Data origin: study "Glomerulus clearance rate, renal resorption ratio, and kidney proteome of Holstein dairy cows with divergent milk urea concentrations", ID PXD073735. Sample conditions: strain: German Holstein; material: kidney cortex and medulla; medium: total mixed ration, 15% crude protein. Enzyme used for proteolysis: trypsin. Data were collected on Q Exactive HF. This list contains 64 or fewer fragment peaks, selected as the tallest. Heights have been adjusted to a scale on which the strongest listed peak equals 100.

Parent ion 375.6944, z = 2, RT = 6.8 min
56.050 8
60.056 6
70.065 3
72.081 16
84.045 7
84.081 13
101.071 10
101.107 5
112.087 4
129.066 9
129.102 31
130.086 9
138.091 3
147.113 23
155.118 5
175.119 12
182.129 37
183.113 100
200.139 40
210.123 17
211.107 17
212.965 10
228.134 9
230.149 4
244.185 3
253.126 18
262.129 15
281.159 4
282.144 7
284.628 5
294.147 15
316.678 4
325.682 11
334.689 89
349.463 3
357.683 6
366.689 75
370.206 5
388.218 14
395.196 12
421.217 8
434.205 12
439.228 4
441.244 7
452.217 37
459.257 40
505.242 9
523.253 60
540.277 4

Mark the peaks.
imm V = 72.081; imm Q-NH3 = 84.045; imm K-NH3 = 84.081; a1 = 101.071; imm K = 101.107; int. AG = 129.066; y1-H2O = 129.102; y1-NH3 = 130.086; y1 = 147.113; a2 = 200.139; b2-H2O = 210.123; b2-NH3 = 211.107; b2 = 228.134; y2-CH4SO = 230.149; y5-H2O++ = 253.126; y5++ = 262.129; b3-H2O = 281.159; b3-NH3 = 282.144; y2 = 294.147; parent-H2O++ = 366.689; y4-CH4SO = 388.218; y3 = 395.196; y4-H2O = 434.205; b5-H2O = 439.228; y4 = 452.217; y5-CH4SO = 459.257; y5-H2O = 505.242; y5 = 523.253; b6-CH4SO = 540.277

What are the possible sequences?
#1 QVAGTM[Oxidation]K 99%

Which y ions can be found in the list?
y1, y2, y3, y4 and y5.

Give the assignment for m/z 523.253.
mz=523.253; ion=y5; description=the last 5 residues (AGTMK), charge 1+